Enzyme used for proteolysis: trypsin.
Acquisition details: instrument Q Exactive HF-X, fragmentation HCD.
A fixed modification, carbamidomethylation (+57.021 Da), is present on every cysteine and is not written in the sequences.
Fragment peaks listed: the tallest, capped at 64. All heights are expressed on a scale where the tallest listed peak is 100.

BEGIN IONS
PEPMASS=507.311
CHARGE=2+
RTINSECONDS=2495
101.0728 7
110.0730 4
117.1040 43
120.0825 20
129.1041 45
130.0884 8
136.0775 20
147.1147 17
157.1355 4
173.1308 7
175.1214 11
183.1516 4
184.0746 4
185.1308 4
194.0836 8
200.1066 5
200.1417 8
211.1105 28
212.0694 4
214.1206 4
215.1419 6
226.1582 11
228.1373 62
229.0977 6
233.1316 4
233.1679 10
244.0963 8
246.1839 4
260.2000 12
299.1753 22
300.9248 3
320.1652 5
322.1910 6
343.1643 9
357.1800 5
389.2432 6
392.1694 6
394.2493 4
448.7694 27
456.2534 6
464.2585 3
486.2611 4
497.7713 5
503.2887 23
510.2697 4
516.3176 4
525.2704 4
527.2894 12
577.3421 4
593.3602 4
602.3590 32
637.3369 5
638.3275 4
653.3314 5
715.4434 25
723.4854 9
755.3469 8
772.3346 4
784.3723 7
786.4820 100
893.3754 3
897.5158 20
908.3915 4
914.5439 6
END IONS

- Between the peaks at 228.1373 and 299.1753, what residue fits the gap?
  The interval measures 71.0380 and matches alanine (A), residue mass 71.0371.

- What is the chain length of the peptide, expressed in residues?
  A total of 9 residues.

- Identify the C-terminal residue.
  K (lysine).

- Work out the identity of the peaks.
  147.1147 y1 +K, 260.2000 y2 +L, 389.2432 y3 +E, 503.2887 y4 +N, 602.3590 y5 +V, 715.4434 y6 +I, 786.4820 y7 +A, 914.5439 y8 +Q, 228.1373 b2 +VQ, 299.1753 b3 +A, 129.1041 y1-H2O, 130.0884 y1-NH3, 486.2611 y4-NH3, 897.5158 y8-NH3, 448.7694 y8-H2O(2+), 211.1105 b2-NH3, 394.2493 b4-H2O, 200.1417 a2, 157.1355 internal AI-CO, 185.1308 internal AI, 200.1066 internal QA, 214.1206 internal VN, 244.0963 internal NE, 343.1643 internal VNE, 357.1800 internal NEL, 456.2534 internal IVNE, 101.0728 immonium Q

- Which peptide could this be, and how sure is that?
  1) VQAIVNELK	very high, 99%

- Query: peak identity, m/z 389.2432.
  m/z 389.2432: y3, the last 3 residues (ELK), charge 1+.

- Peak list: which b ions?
  b2 and b3.

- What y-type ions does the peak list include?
  y1, y2, y3, y4, y5, y6, y7 and y8.

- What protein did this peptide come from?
  Transcription termination/antitermination protein NusA (nusA, A0AAW8R895, Carnobacterium divergens), residues 258 to 266 (other genes whose proteins hold it: 1).